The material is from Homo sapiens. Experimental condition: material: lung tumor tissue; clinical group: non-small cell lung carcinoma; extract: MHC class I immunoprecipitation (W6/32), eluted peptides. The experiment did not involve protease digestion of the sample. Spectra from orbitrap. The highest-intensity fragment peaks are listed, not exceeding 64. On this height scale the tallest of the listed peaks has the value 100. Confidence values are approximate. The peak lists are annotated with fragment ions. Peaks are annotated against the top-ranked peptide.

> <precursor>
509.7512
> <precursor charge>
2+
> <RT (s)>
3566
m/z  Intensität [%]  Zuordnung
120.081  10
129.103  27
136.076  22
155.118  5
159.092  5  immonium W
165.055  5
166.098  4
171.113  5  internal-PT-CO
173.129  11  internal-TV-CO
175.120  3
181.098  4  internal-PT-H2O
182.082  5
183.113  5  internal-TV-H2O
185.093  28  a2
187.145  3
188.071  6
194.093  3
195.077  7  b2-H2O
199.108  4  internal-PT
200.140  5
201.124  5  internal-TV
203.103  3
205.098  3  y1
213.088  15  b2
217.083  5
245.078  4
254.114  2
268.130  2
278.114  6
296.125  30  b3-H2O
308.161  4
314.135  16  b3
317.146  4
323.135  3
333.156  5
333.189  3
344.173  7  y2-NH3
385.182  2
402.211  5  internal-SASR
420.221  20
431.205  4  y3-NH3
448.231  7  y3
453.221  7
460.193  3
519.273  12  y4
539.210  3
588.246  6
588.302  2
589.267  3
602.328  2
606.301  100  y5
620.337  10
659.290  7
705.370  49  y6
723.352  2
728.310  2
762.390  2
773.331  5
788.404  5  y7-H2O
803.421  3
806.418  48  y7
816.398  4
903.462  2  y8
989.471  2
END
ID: DPTVSASRW, 99%
PTMs: none; Error: -0.1 ppm; Intensity explained: 63%; Backbone bonds with an ion: 7 of 8; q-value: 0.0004; Species: Homo sapiens; Order taken from the database: S7-R8